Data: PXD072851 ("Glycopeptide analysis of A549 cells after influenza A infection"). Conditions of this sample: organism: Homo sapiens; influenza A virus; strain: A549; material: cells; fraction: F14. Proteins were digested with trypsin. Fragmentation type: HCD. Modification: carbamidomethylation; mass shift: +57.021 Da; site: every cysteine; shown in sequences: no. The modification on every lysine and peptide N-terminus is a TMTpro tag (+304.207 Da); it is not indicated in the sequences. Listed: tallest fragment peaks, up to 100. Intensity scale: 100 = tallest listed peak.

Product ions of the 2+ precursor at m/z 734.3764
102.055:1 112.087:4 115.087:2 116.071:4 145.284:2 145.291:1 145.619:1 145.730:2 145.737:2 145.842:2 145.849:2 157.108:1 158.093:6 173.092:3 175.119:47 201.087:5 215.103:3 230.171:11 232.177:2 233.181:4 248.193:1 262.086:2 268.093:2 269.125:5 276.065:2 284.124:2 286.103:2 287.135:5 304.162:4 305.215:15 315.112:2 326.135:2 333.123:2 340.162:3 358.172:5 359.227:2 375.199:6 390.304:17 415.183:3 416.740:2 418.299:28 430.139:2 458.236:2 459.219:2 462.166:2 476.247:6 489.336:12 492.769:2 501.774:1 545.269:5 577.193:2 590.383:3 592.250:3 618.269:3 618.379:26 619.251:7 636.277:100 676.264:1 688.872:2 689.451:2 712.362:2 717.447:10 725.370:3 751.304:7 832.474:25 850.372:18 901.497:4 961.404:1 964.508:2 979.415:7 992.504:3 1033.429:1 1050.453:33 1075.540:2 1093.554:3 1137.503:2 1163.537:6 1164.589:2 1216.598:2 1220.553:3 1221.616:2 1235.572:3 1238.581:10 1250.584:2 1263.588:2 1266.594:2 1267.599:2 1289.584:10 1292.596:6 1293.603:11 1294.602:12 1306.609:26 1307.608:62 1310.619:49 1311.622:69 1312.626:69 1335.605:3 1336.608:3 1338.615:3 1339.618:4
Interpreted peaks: 102.055 imm. E, 112.087 imm. R-NH3, 157.108 y1-H2O+, 158.093 y1-NH3+, 173.092 internal TA, 175.119 y1+, 201.087 internal AE, 215.103 internal VD, 262.086 internal CT, 276.065 internal DC, 287.135 y2-NH3+, 304.162 y2+, 305.215 intact tag, 315.112 internal CTA-H2O, 333.123 internal CTA, 358.172 y3-NH3+, 375.199 y3+, 390.304 a1+, 415.183 internal AEVD, 418.299 b1+, 458.236 y4-H2O+, 459.219 y4-NH3+, 462.166 internal CTAE, 476.247 y4+, 489.336 b2+, 590.383 a3+, 618.269 y5-H2O+, 618.379 b3+, 619.251 y5-NH3+, 636.277 y5+, 689.451 a4+, 717.447 b4+, 725.370 prec-H2O++, 751.304 y6+, 832.474 b5+, 850.372 y7+, 961.404 y8-H2O+, 964.508 a6+, 979.415 y8+, 992.504 b6+, 1033.429 y9-NH3+, 1050.453 y9+, 1075.540 b7-H2O+, 1093.554 b7+, 1164.589 b8+
ID: IAEVDCTAER
Match probability: 99%
Other contenders: n/a
Modified residues: only the fixed ones; Error: +1.5 ppm; Explained intensity: 50%; Bonds covered: 9 of 9; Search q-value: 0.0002; Taxon: Homo sapiens; Stretches of unproven order: none